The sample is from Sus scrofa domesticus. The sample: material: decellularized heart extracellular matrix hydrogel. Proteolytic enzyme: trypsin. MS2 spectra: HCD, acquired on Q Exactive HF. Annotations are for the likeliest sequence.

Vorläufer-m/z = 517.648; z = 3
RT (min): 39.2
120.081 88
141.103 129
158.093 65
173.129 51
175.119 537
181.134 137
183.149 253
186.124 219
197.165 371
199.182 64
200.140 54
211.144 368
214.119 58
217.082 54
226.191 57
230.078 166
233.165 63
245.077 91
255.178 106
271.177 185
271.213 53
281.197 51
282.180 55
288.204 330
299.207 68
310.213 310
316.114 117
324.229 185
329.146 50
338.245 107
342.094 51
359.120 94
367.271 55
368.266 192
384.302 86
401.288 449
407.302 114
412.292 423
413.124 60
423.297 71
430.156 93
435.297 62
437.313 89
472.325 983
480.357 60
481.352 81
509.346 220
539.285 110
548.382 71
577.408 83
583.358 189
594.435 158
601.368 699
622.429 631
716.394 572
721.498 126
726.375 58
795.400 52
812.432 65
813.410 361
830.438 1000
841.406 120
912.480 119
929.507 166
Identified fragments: y1 +R = 175.12, y2 +I = 288.20, y3 +L = 401.29, y4 +A = 472.33, y5 +E = 601.37, y6 +D = 716.39, y7 +N = 830.44, y8 +V = 929.51, b1 +[Carbamidomethyl]-K = 186.12, b2 +L = 299.21, b3 +L = 412.29, b4 +P = 509.35, b4++ = 255.18, b5 +L = 622.43, b6 +V = 721.50, y1-NH3 = 158.09, y2-NH3 = 271.18, y5-H2O = 583.36, y7-H2O = 812.43, y7-NH3 = 813.41, y8-NH3 = 912.48, b2-H2O = 281.20, b2-NH3 = 282.18, b2-H2O++ = 141.10, a2 = 271.21, a3 = 384.30, a4 = 481.35, a5 = 594.44, LP-CO internal = 183.15, LP internal = 211.14, VN internal = 214.12, DE-CO internal = 217.08, ND internal = 230.08, DE internal = 245.08, PLV internal = 310.21, DEA internal = 316.11, LLP internal = 324.23, VND internal = 329.15, NDE internal = 359.12, LPLV internal = 423.30, NDEA internal = 430.16, LLPL internal = 437.31, PLVND internal = 539.29
Ranking: {"[Carbamidomethyl]-KLLPLVNDEALIR": 0.90}
Modifications: carbamidomethylation on the N-terminus
Molecular formula: C70H123N19O20
Monoisotopic mass: 1549.9192 Da
Intensity explained: 84%
Bond coverage: 12 of 12
Measured neutral mass: 1549.922 Da
Residues whose order the peaks leave open: none